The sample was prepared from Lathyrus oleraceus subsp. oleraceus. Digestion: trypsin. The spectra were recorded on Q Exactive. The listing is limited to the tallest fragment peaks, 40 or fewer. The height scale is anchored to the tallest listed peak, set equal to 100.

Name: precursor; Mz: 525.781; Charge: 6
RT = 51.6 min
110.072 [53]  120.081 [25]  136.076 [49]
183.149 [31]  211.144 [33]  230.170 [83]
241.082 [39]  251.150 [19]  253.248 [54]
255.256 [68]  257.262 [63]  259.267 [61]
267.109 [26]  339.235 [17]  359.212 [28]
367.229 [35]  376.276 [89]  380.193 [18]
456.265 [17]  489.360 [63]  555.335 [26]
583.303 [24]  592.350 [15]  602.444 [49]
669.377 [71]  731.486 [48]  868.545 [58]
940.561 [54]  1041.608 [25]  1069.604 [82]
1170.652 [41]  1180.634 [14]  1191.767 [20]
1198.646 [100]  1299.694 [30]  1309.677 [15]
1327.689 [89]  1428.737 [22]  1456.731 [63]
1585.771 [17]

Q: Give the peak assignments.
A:
- 376.276: y1 +K[+229.1629]
- 489.360: y2 +I
- 602.444: y3 +I
- 731.486: y4 +E
- 868.545: y5 +H
- 1191.767: y8 +PLI
- 367.229: b1 +[+229.1629]-H
- 583.303: b3 +SE
- 940.561: b4 +K[+229.1629]
- 1069.604: b5 +E
- 1198.646: b6 +E
- 1327.689: b7 +E
- 1456.731: b8 +E
- 1585.771: b9 +E
- 1180.634: b6-H2O
- 1309.677: b7-H2O
- 339.235: a1
- 1041.608: a5
- 1170.652: a6
- 1299.694: a7
- 1428.737: a8
- 183.149: PL-CO internal
- 211.144: PL internal
- 251.150: IH internal
- 267.109: HE internal
- 380.193: IHE internal
- 110.072: immonium H
- 230.170: cleaved tag

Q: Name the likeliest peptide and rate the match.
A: [+229.1629]-HSEK[+229.1629]EEEEEEDEPLIHEIIK[+229.1629] (99%)

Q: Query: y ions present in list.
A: y1, y2, y3, y4, y5 and y8.

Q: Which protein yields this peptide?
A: Cupin type-1 domain-containing protein (KIW84_061704, A0A9D4W4Y0, Pisum sativum), residues 330 to 349.

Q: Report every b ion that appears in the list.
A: b1, b3, b4, b5, b6, b7, b8 and b9.

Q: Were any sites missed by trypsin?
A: 1, located after K4.